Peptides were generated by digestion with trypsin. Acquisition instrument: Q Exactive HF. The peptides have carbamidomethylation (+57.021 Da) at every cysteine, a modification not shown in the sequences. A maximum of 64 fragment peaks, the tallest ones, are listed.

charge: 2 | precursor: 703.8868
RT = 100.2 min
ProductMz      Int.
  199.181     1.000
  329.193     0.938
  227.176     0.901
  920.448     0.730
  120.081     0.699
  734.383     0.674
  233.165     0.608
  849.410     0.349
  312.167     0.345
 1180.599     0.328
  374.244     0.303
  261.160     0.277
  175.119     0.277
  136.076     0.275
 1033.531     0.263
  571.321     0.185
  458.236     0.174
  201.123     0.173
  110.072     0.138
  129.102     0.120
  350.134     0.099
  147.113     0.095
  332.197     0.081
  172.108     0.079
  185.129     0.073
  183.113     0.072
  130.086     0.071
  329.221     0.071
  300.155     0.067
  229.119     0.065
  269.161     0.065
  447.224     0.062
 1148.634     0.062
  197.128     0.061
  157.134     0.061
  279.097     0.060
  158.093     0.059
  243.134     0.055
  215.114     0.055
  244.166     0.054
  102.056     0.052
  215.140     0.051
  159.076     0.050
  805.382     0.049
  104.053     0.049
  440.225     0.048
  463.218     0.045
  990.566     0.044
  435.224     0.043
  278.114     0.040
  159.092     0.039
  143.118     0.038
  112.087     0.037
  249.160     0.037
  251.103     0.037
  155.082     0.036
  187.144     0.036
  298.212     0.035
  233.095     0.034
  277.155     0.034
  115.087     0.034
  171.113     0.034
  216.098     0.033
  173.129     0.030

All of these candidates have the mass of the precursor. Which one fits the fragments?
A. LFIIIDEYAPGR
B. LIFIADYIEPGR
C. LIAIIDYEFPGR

B fits best.

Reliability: 0.99
Explained peaks:
102.056	immonium E
112.087	immonium R-NH3
120.081	immonium F
136.076	immonium Y
155.082	int. PG
157.134	int. IA-CO
158.093	y1-NH3
175.119	y1
185.129	int. IA
199.181	a2
215.114	y2-NH3
215.140	int. IE-CO
227.176	b2
233.165	int. IF-CO
243.134	int. IE
249.160	int. YI-CO
251.103	int. DY-CO
261.160	int. IF
277.155	int. YI
279.097	int. DY
300.155	int. IAD
312.167	y3-NH3
329.193	y3
332.197	int. FIA
350.134	int. ADY
374.244	b3
440.225	y4-H2O
447.224	int. FIAD
458.236	y4
463.218	int. IADY
571.321	y5
734.383	y6
849.410	y7
920.448	y8
1033.531	y9
1180.599	y10